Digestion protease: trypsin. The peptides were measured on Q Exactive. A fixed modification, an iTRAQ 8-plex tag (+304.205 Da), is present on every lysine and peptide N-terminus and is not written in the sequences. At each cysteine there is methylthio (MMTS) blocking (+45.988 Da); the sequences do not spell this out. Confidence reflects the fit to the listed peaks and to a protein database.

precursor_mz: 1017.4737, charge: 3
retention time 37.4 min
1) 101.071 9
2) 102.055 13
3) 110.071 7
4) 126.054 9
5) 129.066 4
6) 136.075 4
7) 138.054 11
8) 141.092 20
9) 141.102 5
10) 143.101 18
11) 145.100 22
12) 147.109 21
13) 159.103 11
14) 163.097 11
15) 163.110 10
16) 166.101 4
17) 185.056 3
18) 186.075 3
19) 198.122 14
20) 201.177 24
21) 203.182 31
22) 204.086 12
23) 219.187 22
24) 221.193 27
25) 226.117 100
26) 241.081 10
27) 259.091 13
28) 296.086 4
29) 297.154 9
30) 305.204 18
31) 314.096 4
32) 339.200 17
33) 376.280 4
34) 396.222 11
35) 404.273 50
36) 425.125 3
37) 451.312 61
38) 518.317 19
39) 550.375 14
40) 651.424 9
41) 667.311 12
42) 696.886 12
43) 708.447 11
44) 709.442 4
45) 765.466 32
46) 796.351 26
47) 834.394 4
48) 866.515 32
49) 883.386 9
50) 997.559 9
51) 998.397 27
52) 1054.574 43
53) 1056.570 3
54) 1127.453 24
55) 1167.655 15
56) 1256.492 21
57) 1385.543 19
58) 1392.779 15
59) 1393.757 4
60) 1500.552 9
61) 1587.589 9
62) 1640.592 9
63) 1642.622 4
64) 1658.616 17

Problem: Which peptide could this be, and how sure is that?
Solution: VNCESDEEEDSAPQIGMTGGTVK (confidence 99%)

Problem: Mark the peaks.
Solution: imm Q (101.071) | imm E (102.055) | internal APQ (297.154) | internal PQI (339.200) | a1 (376.280) | internal PQIG (396.222) | b1 (404.273) | y1 (451.312) | b2 (518.317) | y2 (550.375) | y3 (651.424) | b3 (667.311) | y11++ (696.886) | y4 (708.447) | y5 (765.466) | b4 (796.351) | y6 (866.515) | b5 (883.386) | y7 (997.559) | y8 (1054.574) | b7 (1127.453) | y9 (1167.655) | b8 (1256.492) | b9 (1385.543) | y11 (1392.779) | b10 (1500.552) | b11 (1587.589) | b12 (1658.616)

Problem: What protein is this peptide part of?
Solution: Uncharacterized protein (T4B_3451, A0A0V1IHH8), residues 144 to 166 (shared; other genes: 1).

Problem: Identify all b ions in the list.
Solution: b1, b2, b3, b4, b5, b7, b8, b9, b10, b11 and b12.

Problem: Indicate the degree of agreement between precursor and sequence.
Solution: Compared with the calculated m/z (1017.4786), the error amounts to -4.8 ppm.